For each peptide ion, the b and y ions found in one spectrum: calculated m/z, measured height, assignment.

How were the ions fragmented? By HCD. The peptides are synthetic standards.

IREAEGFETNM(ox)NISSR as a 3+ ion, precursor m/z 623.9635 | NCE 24
175.119 9 y(1)
262.151 16 y(2)
270.192 4 b(2)
328.672 2 b(6)^2
349.183 100 y(3)
362.176 13 y(6)^2
399.235 2 b(3)
402.206 11 b(7)^2
419.198 22 y(7)^2
462.267 28 y(4)
466.727 14 b(8)^2
469.722 45 y(8)^2
517.251 13 b(9)^2
534.243 7 y(9)^2
574.273 6 b(10)^2
576.310 50 y(5)
599.315 24 b(5)
647.790 21 b(11)^2
656.336 42 b(6)
704.812 13 b(12)^2
723.345 37 y(6)
761.354 15 b(13)^2
803.405 53 b(7)
837.388 37 y(7)
932.447 66 b(8)
938.436 33 y(8)
1033.495 16 b(9)
1067.479 8 y(9)
1147.538 7 b(10)

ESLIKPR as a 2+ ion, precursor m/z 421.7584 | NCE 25
175.119 18 y(1)
217.082 16 b(2)
257.179 9 y(4)^2
272.172 57 y(2)
313.721 40 y(5)^2
330.166 18 b(3)
357.237 55 y(6)^2
400.267 100 y(3)
443.250 3 b(4)
513.351 76 y(4)
626.435 30 y(5)
713.467 5 y(6)

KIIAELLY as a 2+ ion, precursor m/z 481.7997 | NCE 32
182.081 100 y(1)
242.186 3 b(2)
295.165 17 y(2)
355.270 12 b(3)
426.307 6 b(4)
555.350 44 b(5)
668.434 88 b(6)
781.518 22 b(7)

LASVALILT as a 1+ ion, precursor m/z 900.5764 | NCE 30
185.128 18 b(2)
233.150 6 y(2)
272.160 12 b(3)
371.229 37 b(4)
442.266 94 b(5)
555.350 100 b(6)
668.434 23 b(7)

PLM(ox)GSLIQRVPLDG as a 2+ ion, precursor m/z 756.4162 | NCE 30
191.066 5 y(2)
211.144 92 b(2)
304.150 5 y(3)
358.180 57 b(3)
401.203 100 y(4)
415.201 9 b(4)
500.271 13 y(5)
502.233 11 b(5)
506.784 24 b(9)^2
556.318 38 b(10)^2
604.845 18 b(11)^2
615.317 11 b(6)
651.348 5 y(12)^2
656.373 27 y(6)
661.387 21 b(12)^2
707.890 4 y(13)^2
718.900 28 b(13)^2
728.401 8 b(7)
784.431 44 y(7)
856.460 4 b(8)
897.515 42 y(8)
1010.599 25 y(9)
1012.561 10 b(9)
1097.631 15 y(10)
1111.629 43 b(10)
1154.653 64 y(11)
1301.688 38 y(12)
1414.772 6 y(13)

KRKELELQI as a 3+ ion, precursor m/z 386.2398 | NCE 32
132.102 48 y(1)
285.203 5 b(2)
328.216 17 b(5)^2
392.737 64 b(6)^2
413.298 3 b(3)
449.279 100 b(7)^2
513.309 22 b(8)^2
542.341 12 b(4)
655.425 19 b(5)
784.468 50 b(6)
897.552 8 b(7)

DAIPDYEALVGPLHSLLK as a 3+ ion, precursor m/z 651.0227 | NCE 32
147.113 10 y(1)
187.071 50 b(2)
260.197 6 y(2)
300.155 18 b(3)
373.281 3 y(3)
404.258 6 y(7)^2
432.769 16 y(8)^2
460.313 11 y(4)
482.303 4 y(9)^2
538.845 2 y(10)^2
574.364 5 y(11)^2
597.372 12 y(5)
638.885 1 y(12)^2
675.298 3 b(6)
710.456 2 y(6)
720.417 10 y(13)^2
777.930 6 y(14)^2
807.509 26 y(7)
826.456 53 y(15)^2
864.530 100 y(8)
882.998 4 y(16)^2
963.599 53 y(9)
1076.683 23 y(10)
1147.720 19 y(11)
1276.762 7 y(12)
1439.826 4 y(13)